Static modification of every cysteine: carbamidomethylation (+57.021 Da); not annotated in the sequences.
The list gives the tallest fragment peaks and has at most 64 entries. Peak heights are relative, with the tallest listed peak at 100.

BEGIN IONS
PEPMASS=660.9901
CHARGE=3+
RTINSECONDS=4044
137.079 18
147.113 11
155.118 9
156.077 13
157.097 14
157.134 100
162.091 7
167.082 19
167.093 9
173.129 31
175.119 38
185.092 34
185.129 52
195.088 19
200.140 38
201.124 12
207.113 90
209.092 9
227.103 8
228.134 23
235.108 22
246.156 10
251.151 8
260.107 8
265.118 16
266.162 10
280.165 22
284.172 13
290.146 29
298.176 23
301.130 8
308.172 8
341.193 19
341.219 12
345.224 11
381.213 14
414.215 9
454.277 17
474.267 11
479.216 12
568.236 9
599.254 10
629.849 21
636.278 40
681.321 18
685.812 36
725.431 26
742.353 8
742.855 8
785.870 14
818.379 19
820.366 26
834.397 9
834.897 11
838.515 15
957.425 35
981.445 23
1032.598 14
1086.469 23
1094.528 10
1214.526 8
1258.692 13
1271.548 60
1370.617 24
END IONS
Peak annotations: 207.113 a2, 725.431 y7, 235.108 b2, 629.849 y12^2+, 341.193 y3, 454.277 y4, 838.515 y8, 1032.598 y10, 284.172 y2, 1258.692 y12, 147.113 y1, 266.162 y2-H2O
Peptide call: YADGSDNPEGHISAILGHK
Confidence: 0.90
Modified residues: none; Molecular formula: C85H129N25O30; Theoretical neutral mass: 1979.9337 Da; Matched intensity: 21%; Cleavages seen: 9 of 18; Observed mass: 1979.948 Da

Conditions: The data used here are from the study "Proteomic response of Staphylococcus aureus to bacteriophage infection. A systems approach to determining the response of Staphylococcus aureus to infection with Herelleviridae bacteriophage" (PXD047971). Species of origin: Staphylococcus aureus. The study asks how a phage-resistant clinical Staphylococcus aureus strain of sequence type 239 responds to infection with a Herelleviridae phage. Exponential cultures were either infected with phage vB_SauM-515A1 at MOI 10 or left uninfected for 30 min, in three biological replicates, and analysed by proteomics alongside transcriptomics. Cells were lysed with lysostaphin and deoxycholate, reduced with TCEP, alkylated with chloroacetamide, precipitated with chloroform-methanol, digested with trypsin and desalted on C18. Analysis was by nanoLC reversed-phase C18 on a Q Exactive HF-X with nano-ESI. Sample details: strain: SA191REV (sequence type 239); material: cells; medium: LB. Enzymatic digestion was performed using trypsin.